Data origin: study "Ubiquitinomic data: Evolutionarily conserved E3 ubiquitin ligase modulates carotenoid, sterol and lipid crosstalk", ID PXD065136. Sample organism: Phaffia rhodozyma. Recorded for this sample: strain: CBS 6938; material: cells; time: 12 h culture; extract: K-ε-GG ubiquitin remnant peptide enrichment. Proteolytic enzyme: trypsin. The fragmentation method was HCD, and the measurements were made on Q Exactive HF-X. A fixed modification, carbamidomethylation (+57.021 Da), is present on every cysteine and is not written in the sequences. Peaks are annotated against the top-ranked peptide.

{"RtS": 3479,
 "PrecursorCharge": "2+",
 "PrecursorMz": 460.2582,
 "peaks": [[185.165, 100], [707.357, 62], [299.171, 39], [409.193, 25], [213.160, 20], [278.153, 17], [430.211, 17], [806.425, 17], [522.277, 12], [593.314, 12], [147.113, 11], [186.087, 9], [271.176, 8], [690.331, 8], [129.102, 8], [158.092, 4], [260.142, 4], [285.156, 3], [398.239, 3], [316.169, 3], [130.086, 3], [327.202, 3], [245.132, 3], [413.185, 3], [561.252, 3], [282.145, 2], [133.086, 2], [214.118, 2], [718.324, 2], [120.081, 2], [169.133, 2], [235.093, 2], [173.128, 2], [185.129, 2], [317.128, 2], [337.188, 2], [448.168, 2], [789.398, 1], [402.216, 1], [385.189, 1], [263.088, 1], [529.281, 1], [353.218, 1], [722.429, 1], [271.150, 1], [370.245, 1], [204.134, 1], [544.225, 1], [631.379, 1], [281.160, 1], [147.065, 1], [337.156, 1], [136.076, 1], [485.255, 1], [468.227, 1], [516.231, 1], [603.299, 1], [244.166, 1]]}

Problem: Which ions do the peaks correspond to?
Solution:
m/z 147.11: y1+ +K
m/z 278.15: y2+ +M
m/z 409.19: y3+ +M
m/z 522.28: y4+ +L
m/z 593.31: y5+ +A
m/z 707.36: y6+ +N
m/z 806.43: y7+ +V
m/z 213.16: b2+ +LV
m/z 327.20: b3+ +N
m/z 398.24: b4+ +A
m/z 129.10: y1-H2O+
m/z 130.09: y1-NH3+
m/z 260.14: y2-H2O+
m/z 690.33: y6-NH3+
m/z 789.40: y7-NH3+
m/z 185.17: a2+
m/z 370.25: a4+
m/z 158.09: internal NA-CO
m/z 185.13: internal AL
m/z 186.09: internal NA
m/z 214.12: internal VN
m/z 235.09: internal MM-CO
m/z 245.13: internal LM
m/z 263.09: internal MM
m/z 285.16: internal VNA
m/z 299.17: internal NAL
m/z 316.17: internal ALM
m/z 430.21: internal NALM

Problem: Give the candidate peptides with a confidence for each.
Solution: LVNALMMK
P(correct): 0.99

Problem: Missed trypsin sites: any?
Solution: None were missed.